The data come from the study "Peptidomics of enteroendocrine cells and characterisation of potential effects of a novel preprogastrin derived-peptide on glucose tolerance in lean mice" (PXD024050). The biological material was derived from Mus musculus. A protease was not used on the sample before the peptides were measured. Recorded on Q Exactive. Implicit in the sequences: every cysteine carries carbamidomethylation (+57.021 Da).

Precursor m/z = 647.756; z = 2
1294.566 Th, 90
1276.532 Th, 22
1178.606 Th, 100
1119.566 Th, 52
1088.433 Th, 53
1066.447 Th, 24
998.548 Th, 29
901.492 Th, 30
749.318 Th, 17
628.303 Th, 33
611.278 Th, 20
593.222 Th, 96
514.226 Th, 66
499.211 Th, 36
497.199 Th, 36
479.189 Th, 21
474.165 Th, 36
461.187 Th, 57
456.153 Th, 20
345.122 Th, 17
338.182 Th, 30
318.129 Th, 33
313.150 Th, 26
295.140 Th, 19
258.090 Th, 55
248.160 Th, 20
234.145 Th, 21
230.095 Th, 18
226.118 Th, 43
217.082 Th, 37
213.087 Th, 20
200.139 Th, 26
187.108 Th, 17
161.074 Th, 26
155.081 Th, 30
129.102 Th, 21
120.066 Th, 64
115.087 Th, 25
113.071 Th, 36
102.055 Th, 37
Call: GMPGASSNPCSET (confidence 0.60); or another sequence or form (confidence 0.40)
Ions assigned: 120.066 is y1 +T | 593.222 is y5 | 102.055 is y1-H2O | 318.129 is y3-H2O | 1088.433 is y11-H2O | 161.074 is a2 | 226.118 is internal PGA | 313.150 is internal PGAS | 345.122 is internal PCS | 474.165 is internal PCSE | 514.226 is internal PGASSN